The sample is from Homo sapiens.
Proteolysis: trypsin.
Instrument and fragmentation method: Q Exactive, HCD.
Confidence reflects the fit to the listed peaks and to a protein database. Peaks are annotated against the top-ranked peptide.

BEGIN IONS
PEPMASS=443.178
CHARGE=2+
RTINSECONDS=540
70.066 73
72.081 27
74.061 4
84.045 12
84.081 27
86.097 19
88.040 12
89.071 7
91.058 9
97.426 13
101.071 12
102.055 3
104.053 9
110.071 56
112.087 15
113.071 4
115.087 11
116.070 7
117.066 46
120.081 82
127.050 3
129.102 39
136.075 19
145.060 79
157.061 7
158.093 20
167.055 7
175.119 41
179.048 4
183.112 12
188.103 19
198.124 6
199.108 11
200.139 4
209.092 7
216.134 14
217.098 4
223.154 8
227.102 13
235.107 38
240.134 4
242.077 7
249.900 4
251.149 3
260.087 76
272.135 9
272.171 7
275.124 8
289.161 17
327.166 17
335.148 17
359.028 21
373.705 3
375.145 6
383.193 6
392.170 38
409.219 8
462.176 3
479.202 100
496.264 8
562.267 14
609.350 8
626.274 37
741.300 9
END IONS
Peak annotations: 88.040 -> immonium D; 112.087 -> immonium R-NH3; 117.066 -> a2+; 120.081 -> immonium F; 127.050 -> b2-H2O+; 145.060 -> b2+; 158.093 -> y1-NH3+; 175.119 -> y1+; 217.098 -> int. FS-H2O; 235.107 -> int. FS; 242.077 -> b3-H2O+; 260.087 -> b3+; 272.135 -> y3-NH3+; 289.161 -> y3+; 375.145 -> y4-NH3+; 392.170 -> y4+; 462.176 -> y5-NH3+; 479.202 -> y5+; 626.274 -> y6+; 741.300 -> y7+
Candidate: SGDFSCGGR
Confidence: 0.99
Formula: C34H52N12O14S | Cleavages seen: 6 of 8 | From protein: Low-density lipoprotein receptor (LDLR, P01130) | Residues: 70-78 | Protein's organism: Homo sapiens | Observed mass: 884.341 Da | Residues whose order the peaks leave open: S1-G2